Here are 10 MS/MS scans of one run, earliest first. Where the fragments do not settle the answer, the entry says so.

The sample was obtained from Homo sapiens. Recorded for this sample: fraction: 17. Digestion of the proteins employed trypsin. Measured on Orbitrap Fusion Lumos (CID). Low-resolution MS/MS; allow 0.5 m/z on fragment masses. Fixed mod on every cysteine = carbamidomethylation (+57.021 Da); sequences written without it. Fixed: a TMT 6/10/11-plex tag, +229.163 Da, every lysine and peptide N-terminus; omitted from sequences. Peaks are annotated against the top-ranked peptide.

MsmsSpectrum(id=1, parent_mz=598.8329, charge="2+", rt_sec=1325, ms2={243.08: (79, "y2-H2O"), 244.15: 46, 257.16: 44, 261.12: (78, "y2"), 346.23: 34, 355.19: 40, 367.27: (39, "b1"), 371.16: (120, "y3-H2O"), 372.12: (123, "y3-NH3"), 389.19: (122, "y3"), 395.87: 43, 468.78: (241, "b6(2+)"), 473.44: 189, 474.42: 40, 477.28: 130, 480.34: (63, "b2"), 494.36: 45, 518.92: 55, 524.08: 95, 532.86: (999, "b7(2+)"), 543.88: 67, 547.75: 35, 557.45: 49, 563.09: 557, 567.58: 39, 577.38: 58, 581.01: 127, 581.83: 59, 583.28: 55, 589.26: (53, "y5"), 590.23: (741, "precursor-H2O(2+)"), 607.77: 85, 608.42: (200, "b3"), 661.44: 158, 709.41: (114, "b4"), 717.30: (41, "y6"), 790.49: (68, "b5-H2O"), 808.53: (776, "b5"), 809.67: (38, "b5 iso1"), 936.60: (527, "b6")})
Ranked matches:
1. HLQTVQQN - 99%
Calculated monoisotopic mass: 1195.6512 Da | Error: +0.0 ppm | Cleavages seen: 7 of 7 | Cleavage: one end was not made by the enzyme

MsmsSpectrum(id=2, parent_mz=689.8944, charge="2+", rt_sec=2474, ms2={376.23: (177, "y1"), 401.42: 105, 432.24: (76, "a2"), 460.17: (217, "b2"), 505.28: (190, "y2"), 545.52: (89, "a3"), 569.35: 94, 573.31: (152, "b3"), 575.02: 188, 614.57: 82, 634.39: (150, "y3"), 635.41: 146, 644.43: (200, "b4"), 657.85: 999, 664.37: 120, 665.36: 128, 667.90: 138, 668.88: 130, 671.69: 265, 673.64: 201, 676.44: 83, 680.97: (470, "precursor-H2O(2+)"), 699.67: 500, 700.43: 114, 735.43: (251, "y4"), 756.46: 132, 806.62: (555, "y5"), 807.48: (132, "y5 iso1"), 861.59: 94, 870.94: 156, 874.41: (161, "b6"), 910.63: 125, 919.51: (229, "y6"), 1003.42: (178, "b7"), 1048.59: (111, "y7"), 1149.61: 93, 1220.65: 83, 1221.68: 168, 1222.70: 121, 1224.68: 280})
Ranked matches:
1. TELATQ[Deamidated]EK - 99%
Calculated monoisotopic mass: 1377.7757 Da | Error: -1.1 ppm | Cleavages seen: 7 of 7

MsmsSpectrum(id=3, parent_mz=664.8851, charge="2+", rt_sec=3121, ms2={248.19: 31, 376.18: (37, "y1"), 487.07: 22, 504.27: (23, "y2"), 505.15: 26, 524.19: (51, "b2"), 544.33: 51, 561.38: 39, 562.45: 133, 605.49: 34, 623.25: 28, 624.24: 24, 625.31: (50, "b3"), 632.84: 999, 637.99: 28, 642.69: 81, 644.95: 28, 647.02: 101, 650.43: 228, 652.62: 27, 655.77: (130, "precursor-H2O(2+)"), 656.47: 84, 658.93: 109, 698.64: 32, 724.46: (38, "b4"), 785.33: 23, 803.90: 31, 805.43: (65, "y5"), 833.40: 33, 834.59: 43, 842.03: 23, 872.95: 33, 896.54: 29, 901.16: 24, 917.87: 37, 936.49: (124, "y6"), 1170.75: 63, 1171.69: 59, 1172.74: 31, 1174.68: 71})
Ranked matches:
1. YMTVTQK - 99%
Calculated monoisotopic mass: 1327.7576 Da | Error: -1.4 ppm | Cleavages seen: 6 of 6 | Cleavage: one end was not made by the enzyme

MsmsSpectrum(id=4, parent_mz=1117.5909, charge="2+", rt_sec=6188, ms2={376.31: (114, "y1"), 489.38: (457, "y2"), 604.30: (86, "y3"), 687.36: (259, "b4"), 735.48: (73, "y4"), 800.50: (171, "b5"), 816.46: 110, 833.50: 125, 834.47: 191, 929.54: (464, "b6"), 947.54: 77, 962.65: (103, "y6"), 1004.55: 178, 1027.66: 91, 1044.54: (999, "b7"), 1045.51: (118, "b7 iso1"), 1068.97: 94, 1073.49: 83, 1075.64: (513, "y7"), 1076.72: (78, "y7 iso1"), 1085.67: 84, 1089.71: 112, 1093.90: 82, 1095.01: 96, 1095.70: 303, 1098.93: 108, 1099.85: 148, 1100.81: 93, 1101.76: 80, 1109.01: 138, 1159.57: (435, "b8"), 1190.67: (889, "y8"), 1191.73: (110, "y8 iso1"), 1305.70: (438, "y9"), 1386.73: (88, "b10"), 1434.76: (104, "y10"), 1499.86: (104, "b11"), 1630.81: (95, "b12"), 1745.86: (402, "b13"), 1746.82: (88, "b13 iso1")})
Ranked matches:
1. SNQQLEN[Deamidated]DLNLMDIK - 99%
Calculated monoisotopic mass: 2233.1666 Da | Error: +0.3 ppm | Cleavages seen: 11 of 14

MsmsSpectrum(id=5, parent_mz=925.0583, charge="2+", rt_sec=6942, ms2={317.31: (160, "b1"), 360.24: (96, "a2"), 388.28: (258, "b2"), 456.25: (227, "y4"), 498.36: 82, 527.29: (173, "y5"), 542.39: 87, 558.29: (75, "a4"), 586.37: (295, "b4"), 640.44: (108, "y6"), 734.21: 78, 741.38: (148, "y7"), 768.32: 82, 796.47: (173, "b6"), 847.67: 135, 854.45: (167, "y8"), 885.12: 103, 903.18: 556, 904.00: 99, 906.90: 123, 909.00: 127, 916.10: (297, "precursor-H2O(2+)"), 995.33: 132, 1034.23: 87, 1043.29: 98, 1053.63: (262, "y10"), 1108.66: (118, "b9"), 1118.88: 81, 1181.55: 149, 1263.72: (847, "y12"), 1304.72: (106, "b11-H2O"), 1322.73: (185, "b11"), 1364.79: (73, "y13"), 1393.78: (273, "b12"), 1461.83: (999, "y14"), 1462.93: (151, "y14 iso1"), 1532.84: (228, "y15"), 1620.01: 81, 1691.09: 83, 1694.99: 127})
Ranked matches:
1. SAPTPIQALTLAPAIR - 99%
Calculated monoisotopic mass: 1848.1036 Da | Error: -0.8 ppm | Cleavages seen: 10 of 15 | Cleavage: one end was not made by the enzyme

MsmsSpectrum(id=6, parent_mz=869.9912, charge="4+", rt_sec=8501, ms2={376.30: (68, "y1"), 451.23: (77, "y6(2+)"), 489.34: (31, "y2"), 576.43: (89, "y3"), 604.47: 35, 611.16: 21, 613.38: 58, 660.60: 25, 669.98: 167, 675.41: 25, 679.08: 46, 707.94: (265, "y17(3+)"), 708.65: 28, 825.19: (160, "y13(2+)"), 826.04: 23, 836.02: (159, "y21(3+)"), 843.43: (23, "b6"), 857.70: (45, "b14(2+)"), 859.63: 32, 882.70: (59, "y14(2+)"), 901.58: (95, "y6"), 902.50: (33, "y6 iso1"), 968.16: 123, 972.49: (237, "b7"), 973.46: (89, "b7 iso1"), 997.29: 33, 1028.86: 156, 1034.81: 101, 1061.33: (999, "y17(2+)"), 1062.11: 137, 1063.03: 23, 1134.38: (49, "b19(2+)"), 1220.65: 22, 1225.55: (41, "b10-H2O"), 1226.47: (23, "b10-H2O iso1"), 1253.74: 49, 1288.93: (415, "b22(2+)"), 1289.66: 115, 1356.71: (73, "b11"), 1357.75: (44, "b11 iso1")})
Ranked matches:
1. LVQN[Deamidated]GTEPSSLPFLDPNARPLVPEVSIK - 80%
2. LVQ[Deamidated]NGTEPSSLPFLDPNARPLVPEVSIK - 5%

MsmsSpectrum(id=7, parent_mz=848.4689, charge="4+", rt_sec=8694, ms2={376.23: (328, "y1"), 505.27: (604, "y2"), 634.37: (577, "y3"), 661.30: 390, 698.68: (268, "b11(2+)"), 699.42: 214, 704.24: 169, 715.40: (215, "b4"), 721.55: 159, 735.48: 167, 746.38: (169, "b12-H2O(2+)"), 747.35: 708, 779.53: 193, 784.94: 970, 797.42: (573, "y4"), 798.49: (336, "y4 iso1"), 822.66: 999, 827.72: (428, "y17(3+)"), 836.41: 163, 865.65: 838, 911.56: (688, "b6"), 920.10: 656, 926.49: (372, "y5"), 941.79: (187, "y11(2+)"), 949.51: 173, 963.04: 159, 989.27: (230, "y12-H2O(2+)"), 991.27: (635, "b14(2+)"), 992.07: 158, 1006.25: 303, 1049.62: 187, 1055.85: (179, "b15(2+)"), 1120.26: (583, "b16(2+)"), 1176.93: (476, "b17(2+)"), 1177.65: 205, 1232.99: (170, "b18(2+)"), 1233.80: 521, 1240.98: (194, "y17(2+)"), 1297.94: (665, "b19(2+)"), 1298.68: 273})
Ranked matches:
1. IMQLPVPMDAALNKEELLEYEEK - 99%
Calculated monoisotopic mass: 3389.8435 Da | Error: +0.9 ppm | Cleavages seen: 13 of 22 | Cleavage: one end was not made by the enzyme

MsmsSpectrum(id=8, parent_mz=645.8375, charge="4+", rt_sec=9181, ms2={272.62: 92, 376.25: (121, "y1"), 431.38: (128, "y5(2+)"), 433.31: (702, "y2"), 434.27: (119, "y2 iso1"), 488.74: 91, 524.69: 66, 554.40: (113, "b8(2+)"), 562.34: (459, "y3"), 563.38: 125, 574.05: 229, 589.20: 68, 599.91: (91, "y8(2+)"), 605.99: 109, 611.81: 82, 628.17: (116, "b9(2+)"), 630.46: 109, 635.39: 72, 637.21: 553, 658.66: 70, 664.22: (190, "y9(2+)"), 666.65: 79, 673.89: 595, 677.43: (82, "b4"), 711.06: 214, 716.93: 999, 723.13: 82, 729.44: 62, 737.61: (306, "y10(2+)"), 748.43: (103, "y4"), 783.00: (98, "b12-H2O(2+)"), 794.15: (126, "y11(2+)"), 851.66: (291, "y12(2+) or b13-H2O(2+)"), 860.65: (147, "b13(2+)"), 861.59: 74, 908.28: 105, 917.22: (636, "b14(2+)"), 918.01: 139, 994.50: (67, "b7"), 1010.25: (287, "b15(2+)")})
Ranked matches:
1. YGINTTDIFQTVDLWEGK with a sodium ion in place of a proton (+21.982 Da); the site is not settled - 90%

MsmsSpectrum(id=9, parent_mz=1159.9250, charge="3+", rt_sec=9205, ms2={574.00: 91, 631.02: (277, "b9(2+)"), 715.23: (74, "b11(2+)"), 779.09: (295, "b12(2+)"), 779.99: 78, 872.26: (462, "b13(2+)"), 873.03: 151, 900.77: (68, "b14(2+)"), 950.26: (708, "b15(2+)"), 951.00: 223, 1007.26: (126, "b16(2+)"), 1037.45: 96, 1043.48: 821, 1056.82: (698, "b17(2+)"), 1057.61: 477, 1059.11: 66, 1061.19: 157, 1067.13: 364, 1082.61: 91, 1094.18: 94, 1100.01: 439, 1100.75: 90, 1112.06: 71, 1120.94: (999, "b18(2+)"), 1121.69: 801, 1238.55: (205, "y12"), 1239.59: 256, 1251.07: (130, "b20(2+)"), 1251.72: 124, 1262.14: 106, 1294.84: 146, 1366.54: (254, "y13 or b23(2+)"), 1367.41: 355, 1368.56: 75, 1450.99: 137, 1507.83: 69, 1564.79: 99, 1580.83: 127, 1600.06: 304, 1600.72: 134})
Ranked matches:
1. RALEAFDLDPAQWGVNVQPYSGSPANLAVY - 90%
Calculated monoisotopic mass: 3476.7568 Da | Error: -1.0 ppm | Cleavages seen: 10 of 29 | Cleavage: one end was not made by the enzyme

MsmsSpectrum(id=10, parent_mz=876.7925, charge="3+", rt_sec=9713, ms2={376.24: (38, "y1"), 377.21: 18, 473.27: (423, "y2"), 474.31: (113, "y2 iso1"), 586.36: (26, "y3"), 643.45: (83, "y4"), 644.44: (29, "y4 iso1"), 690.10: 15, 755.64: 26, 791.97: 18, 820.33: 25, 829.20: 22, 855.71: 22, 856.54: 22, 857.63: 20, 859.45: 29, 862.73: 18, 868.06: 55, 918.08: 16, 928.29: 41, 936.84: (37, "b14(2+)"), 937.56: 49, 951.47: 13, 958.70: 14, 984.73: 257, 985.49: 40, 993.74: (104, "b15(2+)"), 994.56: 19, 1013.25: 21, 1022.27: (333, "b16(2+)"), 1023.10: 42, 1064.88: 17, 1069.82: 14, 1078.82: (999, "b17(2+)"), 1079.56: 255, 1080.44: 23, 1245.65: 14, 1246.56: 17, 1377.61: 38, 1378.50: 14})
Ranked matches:
1. NSEVYQ[Deamidated]EVQAMFDTLGIPK - 45%
2. N[Deamidated]SEVYQEVQAMFDTLGIPK - 35%
3. NSEVYQEVQ[Deamidated]AMFDTLGIPK - 15%